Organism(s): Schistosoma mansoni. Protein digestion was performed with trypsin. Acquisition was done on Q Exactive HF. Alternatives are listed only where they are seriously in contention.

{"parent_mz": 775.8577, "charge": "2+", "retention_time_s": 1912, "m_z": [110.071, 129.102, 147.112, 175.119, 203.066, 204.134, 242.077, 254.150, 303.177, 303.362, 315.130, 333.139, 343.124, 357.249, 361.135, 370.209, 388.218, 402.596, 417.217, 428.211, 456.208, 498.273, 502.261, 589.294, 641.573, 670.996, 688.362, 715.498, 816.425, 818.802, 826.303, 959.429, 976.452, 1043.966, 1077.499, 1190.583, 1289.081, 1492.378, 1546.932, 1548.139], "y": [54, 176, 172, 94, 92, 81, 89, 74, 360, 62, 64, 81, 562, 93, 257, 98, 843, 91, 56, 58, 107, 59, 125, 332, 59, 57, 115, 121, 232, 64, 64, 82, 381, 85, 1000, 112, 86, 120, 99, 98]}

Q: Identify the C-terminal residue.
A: K, that is, lysine.

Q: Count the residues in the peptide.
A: Residues: 15.

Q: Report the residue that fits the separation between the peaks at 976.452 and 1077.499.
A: The gap is 101.047, which matches threonine (T), residue mass 101.048.

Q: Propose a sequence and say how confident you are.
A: DSGTITC[+57.0215]QVSNPSGK, 0.99

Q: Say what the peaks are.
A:
m/z 1077.499: y(10)
m/z 388.218: y(4)
m/z 343.124: b(4)-H2O
m/z 976.452: y(9)
m/z 589.294: y(6)
m/z 361.135: b(4)
m/z 816.425: y(8)
m/z 129.102: y(1)-H2O
m/z 147.112: y(1)
m/z 502.261: y(5)
m/z 688.362: y(7)
m/z 1190.583: y(11)
m/z 456.208: b(5)-H2O
m/z 370.209: y(4)-H2O
m/z 203.066: b(2)
m/z 242.077: b(3)-H2O
m/z 959.429: y(9)-NH3
m/z 204.134: y(2)
m/z 333.139: a(4)

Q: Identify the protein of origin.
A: non-specific serine/threonine protein kinase (A0A5K4ELN3), residues 4765 to 4779; the same sequence is also encoded elsewhere (other genes: 1).

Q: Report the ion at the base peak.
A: It is y(10) at m/z 1077.499: the last 10 residues (TCQVSNPSGK), charge 1+.

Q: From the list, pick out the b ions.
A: b2 and b4.

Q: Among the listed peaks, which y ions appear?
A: y1, y2, y4, y5, y6, y7, y8, y9, y10 and y11.